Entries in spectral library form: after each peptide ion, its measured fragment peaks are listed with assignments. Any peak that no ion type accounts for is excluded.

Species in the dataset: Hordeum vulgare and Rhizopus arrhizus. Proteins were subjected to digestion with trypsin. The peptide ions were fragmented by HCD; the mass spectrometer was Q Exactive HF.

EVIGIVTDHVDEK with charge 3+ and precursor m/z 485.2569
110.071(16%) <Imm-H>
129.102(30%) <y1-H2O>
130.086(15%) <y1-NH3>
143.118(71%) <internal IG-CO>
147.113(15%) <y1>
171.113(35%) <internal IG>
201.123(100%) <a2>
229.118(22%) <b2>
258.144(41%) <y2-H2O>
276.154(35%) <y2>
354.141(14%) <internal TDH>
627.305(29%) <y5>
742.337(16%) <y6>
843.379(35%) <y7>
942.454(30%) <y8>
Posterior probability: 0.99

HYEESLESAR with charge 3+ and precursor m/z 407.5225
86.097(100%) <Imm-L/I>
102.055(19%) <Imm-E>
110.071(36%) <Imm-H>
136.075(49%) <Imm-Y>
175.120(18%) <y1>
301.130(18%) <b2>
333.189(24%) <y3>
444.220(12%) <y4-H2O>
462.232(35%) <y4>
559.215(11%) <b4>
575.320(9%) <y5>
628.240(15%) <b5-H2O>
646.251(8%) <b5>
Posterior probability: 0.99

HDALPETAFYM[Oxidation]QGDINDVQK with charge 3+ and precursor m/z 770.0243
219.113(9%) <b4²⁺>
227.102(11%) <internal PE>
228.134(12%) <internal IN>
253.093(37%) <b2>
257.160(23%) <y2-H2O>
258.145(25%) <y2-NH3>
275.172(23%) <y2>
276.101(15%) <internal M[Oxidation]Q>
306.119(18%) <b3-H2O>
310.139(18%) <internal PET-H2O>
311.105(14%) <internal YM[Oxidation]>
324.130(50%) <b3>
328.152(11%) <internal PET>
374.238(26%) <y3>
437.214(100%) <b4>
489.266(18%) <y4>
603.312(36%) <y5>
663.304(19%) <b6>
716.395(24%) <y6>
746.346(27%) <b7-H2O>
764.358(18%) <b7>
817.379(17%) <b8-H2O>
831.412(16%) <y7>
835.395(73%) <b8>
888.442(63%) <y8>
982.462(56%) <b9>
999.485(41%) <y9-NH3>
1016.496(22%) <y9>
1145.516(15%) <b10>
1146.505(12%) <y10-NH3>
1163.523(21%) <y10>
1326.592(9%) <y11>
Posterior probability: 0.99